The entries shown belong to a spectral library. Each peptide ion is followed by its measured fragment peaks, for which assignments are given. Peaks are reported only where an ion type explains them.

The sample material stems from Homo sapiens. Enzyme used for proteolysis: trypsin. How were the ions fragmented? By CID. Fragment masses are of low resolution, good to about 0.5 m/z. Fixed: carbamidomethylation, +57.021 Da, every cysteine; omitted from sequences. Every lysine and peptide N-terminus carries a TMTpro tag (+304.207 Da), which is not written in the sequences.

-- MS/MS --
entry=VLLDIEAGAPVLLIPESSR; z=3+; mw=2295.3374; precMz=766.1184
# M/Z	Intensity	ion
429.75	9	b5++
494.34	14	b6++
529.80	14	b7++
555.76	24	y10++
558.27	38	b8++ or y5-NH3
575.23	100	y5
576.25	37	y5 13C
593.79	30	b9++
630.30	4	b3
688.29	53	y6
689.27	23	y6 13C
692.40	15	b11++
745.42	12	b4
748.39	30	b12++
801.42	22	y7
805.40	52	b13++
858.57	7	b5
859.46	3	b5 13C
861.99	70	b14++
914.54	11	y8
915.49	6	y8 13C
987.56	3	b6
1058.58	3	b7
1110.61	50	y10
1111.62	37	y10 13C
1115.61	2	b8
1186.70	49	b9
1187.66	35	b9 13C
Certainty: confident

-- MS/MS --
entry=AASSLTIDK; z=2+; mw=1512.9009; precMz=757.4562
# M/Z	Intensity	ion
348.22	6	a1
376.23	26	b1
447.31	20	b2
451.33	92	y1
452.20	11	y1 13C
534.32	16	b3
566.37	45	y2
567.32	6	y2 13C
603.37	7	b4-H2O
621.38	16	b4
679.46	24	y3
680.40	4	y3 13C
706.43	5	a5
716.42	12	b5-H2O
734.50	33	b5
735.49	12	b5 13C
748.45	33	prec-H2O++
780.51	35	y4
781.52	6	y4 13C
817.49	11	b6-H2O
835.51	26	b6
836.50	7	b6 13C
893.59	13	y5
930.60	26	b7-H2O
948.53	15	b7
980.60	17	y6
981.56	5	y6 13C
1063.60	100	b8
1064.61	30	b8 13C
1067.64	28	y7
1068.58	7	y7 13C
1138.66	31	y8
1139.59	9	y8 13C
Certainty: confident